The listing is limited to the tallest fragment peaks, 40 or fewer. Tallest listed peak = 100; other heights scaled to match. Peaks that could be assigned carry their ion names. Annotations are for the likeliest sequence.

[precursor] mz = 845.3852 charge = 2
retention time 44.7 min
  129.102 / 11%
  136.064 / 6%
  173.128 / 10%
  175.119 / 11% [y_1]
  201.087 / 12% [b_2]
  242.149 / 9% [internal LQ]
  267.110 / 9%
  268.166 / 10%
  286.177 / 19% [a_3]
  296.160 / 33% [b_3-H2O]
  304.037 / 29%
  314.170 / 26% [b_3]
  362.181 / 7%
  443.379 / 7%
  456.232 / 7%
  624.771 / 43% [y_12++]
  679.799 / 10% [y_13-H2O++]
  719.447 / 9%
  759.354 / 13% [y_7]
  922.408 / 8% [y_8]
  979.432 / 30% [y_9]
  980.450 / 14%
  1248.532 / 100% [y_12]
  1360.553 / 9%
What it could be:
* (+42.01)-ASLQPGDGYGGEGFHR (90%)
Monoisotopic mass: 1688.7543 Da
Precursor error: +0.9 ppm
Explained intensity: 71%
Backbone bonds with an ion: 7 of 15
Source protein: Phospholipase/carboxylesterase (TGME49_228290, S8EYA4)
Taxon: Toxoplasma gondii
Residues whose order the peaks leave open: A1-S2, P5-D7, G10-H15

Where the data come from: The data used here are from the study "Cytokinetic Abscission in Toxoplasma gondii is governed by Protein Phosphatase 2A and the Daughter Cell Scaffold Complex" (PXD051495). The sample originates from Toxoplasma gondii. The study characterizes a predicted protein phosphatase 2A complex (PP2A-2) and Daughter Cell Scaffold proteins needed for cytokinetic abscission in Toxoplasma gondii tachyzoites. Co-immunoprecipitation of epitope-tagged PP2A-A2 (myc) and PP2A-C2 (Ty) from conditional knockdown strains, with the parental DiCre strain as control, was analysed by mass spectrometry to find interacting partners, in one biological replicate; the soluble input fraction was also analysed. Peptides were produced with trypsin as the protease. The data come from Q Exactive HF.